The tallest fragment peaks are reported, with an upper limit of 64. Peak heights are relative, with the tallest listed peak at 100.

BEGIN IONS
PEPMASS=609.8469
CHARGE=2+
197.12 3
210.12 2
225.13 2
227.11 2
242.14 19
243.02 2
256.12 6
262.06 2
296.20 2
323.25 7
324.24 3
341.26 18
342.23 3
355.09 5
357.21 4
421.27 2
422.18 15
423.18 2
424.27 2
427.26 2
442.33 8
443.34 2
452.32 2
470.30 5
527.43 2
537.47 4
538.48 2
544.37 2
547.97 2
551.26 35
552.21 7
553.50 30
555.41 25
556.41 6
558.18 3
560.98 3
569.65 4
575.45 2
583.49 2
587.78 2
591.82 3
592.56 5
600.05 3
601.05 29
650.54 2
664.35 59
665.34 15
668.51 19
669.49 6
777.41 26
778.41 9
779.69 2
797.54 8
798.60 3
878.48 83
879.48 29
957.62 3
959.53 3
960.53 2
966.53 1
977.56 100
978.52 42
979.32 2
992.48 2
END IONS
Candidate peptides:
- LKVTLLEC[Carbamidomethyl]SR (0.99)
Modified residues: carbamidomethylation on C8; Chemical formula: C52H95N15O16S; Calculated monoisotopic mass: 1217.6802 Da; Error: -0.8 ppm; Source protein: PDZ domain-containing protein 8 (Pdzd8, B9EJ80); Protein positions: 322-331; Protein's organism: Mus musculus; Neutral mass: 1217.679 Da
Interpreted peaks:
262.06 y2
422.18 y3
551.26 y4
664.35 y5
777.41 y6
878.48 y7
977.56 y8
553.50 y9++
242.14 b2
341.26 b3
442.33 b4
555.41 b5
668.51 b6
797.54 b7
957.62 b8
959.53 y8-H2O
323.25 b3-H2O
537.47 b5-H2O
650.54 b6-H2O
601.05 p-H2O++
423.18 y3 iso1
443.34 b4 iso1
552.21 y4 iso1
556.41 b5 iso1
665.34 y5 iso1
669.49 b6 iso1
778.41 y6 iso1
798.60 b7 iso1
879.48 y7 iso1
978.52 y8 iso1

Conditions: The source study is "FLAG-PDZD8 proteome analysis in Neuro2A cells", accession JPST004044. Organism(s): Mus musculus. The study identifies proteins that associate with PDZD8 in mouse neuroblastoma Neuro2A cells. FLAG-PDZD8 complexes were immunopurified from cells stably expressing FLAG-PDZD8 or a control vector, and peptides found in the control were subtracted to define PDZD8 interactors. Recorded for this sample: strain: Neuro2A; material: cells; extract: FLAG immunoprecipitate. Peptides were produced with trypsin as the protease. Measured on LTQ Orbitrap. Low-resolution MS/MS; allow 0.5 m/z on fragment masses.